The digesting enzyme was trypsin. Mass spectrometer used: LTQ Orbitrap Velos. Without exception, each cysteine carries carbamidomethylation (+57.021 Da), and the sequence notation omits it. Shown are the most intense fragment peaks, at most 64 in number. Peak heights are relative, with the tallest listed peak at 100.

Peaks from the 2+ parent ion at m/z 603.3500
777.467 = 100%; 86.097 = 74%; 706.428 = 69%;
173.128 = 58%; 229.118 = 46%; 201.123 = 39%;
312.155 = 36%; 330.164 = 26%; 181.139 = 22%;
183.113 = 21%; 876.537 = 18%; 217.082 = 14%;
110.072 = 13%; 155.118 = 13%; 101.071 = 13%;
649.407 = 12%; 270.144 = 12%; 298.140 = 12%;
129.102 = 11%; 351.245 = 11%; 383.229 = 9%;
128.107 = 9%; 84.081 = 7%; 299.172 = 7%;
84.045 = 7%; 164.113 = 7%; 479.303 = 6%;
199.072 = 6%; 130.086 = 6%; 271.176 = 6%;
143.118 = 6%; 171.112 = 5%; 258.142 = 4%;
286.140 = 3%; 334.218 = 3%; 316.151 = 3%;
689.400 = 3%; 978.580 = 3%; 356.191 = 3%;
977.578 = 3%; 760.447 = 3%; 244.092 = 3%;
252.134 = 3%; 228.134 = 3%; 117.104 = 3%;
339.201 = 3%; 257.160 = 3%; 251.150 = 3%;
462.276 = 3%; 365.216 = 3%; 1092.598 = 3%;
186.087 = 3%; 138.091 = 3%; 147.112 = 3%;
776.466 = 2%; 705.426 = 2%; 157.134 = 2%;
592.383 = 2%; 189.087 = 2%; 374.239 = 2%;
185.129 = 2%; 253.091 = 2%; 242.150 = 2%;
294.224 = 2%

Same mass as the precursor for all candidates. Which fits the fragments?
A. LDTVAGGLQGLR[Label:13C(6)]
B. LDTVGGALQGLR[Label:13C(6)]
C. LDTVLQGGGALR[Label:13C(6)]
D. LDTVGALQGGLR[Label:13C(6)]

LDTVAGGLQGLR[Label:13C(6)], listed as A. Matched fragment ions of the b and y series: 13 for A, 11 for B, 9 for C and 10 for D.

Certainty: 99%
Fragment annotation: {"immonium Q-NH3": 84.045, "immonium L/I": 86.097, "immonium Q": 101.071, "internal VA-CO": 143.118, "y1-NH3": 164.113, "internal VA": 171.112, "y1": 181.139, "internal QG": 186.087, "internal DT-CO": 189.087, "internal DT-H2O": 199.072, "a2": 201.123, "internal DT": 217.082, "internal VAG": 228.134, "b2": 229.118, "internal LQ": 242.150, "y2": 294.224, "internal DTV-H2O": 298.140, "internal GLQ": 299.172, "b3-H2O": 312.155, "internal DTV": 316.151, "b3": 330.164, "y3-NH3": 334.218, "y3": 351.245, "internal GGLQ": 356.191, "y4-NH3": 462.276, "y4": 479.303, "y5": 592.383, "y6": 649.407, "y7-NH3": 689.400, "y7": 706.428, "y8-NH3": 760.447, "y8": 777.467, "y9": 876.537, "y10": 977.578, "y10 iso1": 978.580, "y11": 1092.598}